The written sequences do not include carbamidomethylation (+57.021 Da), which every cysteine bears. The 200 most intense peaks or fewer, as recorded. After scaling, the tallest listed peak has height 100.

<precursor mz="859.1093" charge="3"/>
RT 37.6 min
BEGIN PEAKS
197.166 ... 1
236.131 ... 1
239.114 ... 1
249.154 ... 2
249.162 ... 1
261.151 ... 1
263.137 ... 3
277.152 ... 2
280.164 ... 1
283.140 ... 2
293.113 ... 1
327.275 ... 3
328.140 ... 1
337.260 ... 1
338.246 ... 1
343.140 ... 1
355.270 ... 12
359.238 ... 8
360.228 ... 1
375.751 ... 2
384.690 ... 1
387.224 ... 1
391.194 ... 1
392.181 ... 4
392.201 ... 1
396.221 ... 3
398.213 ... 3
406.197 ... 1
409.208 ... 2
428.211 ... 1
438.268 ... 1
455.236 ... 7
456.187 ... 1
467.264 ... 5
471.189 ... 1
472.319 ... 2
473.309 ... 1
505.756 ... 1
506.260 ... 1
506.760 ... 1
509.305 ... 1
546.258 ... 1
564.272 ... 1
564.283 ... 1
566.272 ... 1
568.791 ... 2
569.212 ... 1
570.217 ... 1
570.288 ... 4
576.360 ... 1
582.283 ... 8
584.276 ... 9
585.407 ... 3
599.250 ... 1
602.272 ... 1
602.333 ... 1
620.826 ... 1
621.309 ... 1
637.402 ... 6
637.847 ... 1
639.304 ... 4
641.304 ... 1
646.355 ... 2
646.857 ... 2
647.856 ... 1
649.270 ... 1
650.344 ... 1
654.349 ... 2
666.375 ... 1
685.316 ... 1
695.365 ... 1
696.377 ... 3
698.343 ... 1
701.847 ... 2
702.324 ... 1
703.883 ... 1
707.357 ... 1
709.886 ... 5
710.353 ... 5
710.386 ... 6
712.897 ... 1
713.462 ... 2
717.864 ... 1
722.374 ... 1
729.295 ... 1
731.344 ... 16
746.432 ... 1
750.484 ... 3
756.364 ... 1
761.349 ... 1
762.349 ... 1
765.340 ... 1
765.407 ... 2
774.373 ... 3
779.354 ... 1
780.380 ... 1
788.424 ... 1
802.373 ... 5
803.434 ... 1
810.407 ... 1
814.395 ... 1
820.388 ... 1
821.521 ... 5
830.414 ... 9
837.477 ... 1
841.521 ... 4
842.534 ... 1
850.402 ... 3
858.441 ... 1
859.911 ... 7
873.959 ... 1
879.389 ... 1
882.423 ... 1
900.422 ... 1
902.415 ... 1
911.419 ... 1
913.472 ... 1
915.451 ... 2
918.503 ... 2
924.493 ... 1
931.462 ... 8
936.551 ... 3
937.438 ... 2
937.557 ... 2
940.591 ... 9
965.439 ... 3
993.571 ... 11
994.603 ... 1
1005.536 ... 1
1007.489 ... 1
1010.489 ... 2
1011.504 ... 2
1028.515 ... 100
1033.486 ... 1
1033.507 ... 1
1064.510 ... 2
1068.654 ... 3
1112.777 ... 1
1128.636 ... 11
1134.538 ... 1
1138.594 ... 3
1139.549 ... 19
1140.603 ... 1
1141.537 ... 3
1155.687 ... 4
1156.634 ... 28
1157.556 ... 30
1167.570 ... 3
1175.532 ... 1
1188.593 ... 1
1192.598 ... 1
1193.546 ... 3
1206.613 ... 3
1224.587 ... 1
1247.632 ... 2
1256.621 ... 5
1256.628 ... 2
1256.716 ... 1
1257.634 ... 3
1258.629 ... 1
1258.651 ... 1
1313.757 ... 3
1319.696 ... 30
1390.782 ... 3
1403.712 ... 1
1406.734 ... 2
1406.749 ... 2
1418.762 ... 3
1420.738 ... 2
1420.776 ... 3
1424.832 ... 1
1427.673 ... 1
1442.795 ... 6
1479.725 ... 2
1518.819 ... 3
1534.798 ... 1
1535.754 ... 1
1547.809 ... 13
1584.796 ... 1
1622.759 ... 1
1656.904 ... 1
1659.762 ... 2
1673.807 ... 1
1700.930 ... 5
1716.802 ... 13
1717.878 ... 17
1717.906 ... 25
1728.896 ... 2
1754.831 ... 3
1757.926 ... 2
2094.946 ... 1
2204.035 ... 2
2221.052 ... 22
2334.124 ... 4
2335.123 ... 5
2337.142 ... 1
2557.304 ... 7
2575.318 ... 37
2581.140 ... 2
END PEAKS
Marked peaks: 398.213 is y(3), 455.236 is y(4), 584.276 is y(5), 731.344 is y(6), 830.414 is y(7), 931.462 is y(8), 1028.515 is y(9), 1157.556 is y(10), 1256.628 is y(11), 710.353 is y(12)^2, 820.388 is y(14)^2, 2221.052 is y(20), 2334.124 is y(21), 1167.570 is y(21)^2, 355.270 is b(3), 637.402 is b(6), 750.484 is b(7), 821.521 is b(8), 936.551 is b(9), 993.571 is b(10), 1156.634 is b(11), 1319.696 is b(12), 1418.762 is b(13), 709.886 is b(13)^2, 1547.809 is b(14), 566.272 is y(5)-18, 505.756 is y(9)-18^2, 1139.549 is y(10)-18, 1622.759 is y(14)-17, 2204.035 is y(20)-17, 337.260 is b(3)-18, 338.246 is b(3)-17, 765.407 is b(14)-18^2, 1728.896 is b(16)-17, 327.275 is a(3), 1128.636 is a(11), 2575.318 is prec, 263.137 is int. YV, 283.140 is int. PGQ, 392.181 is int. YVE, 396.221 is int. LPGQ, 428.211 is int. QLAD, 467.264 is int. PGQLA, 582.283 is int. PGQLAD, 506.260 is y(9)-18^2 13C, 506.760 is y(9)-18^2 13C2, 710.386 is b(13)^2 13C, 937.557 is b(9) 13C, 1257.634 is y(11) 13C, 1258.629 is y(11) 13C2, 2335.123 is y(21) 13C
Matches:
  KILPGQLADGYYVEPTVFEGHNK, 99%
Modifications: none; Elemental formula: C119H179N29O35; Mass error: -2.2 ppm; Share of listed intensity explained: 60%; Cleavages seen: 17 of 22; Protein: Aldehyde dehydrogenase (CCNA_03695, A0A0H3CCV8); Residues: 373-395; Species: Caulobacter vibrioides; Measured neutral mass: 2574.306 Da
Probably co-isolated: IYEGTSQVQQLIIAR (2+, m/z 859.97): 277.152 is b(2), 359.238 is y(3), 406.197 is b(3), 472.319 is y(4), 585.407 is y(5), 713.462 is y(6), 779.354 is b(7), 841.521 is y(7), 940.591 is y(8), 1068.654 is y(9), 1134.538 is b(10), 1155.687 is y(10), 1247.632 is b(11), 1313.757 is y(12), 1442.795 is y(13)

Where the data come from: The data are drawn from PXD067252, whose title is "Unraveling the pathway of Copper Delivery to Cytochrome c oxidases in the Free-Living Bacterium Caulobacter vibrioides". Species: Caulobacter vibrioides NA1000. Recorded for this sample: strain: NA1000; material: whole cells. Proteins were digested with trypsin. Instrument = timsTOF Pro.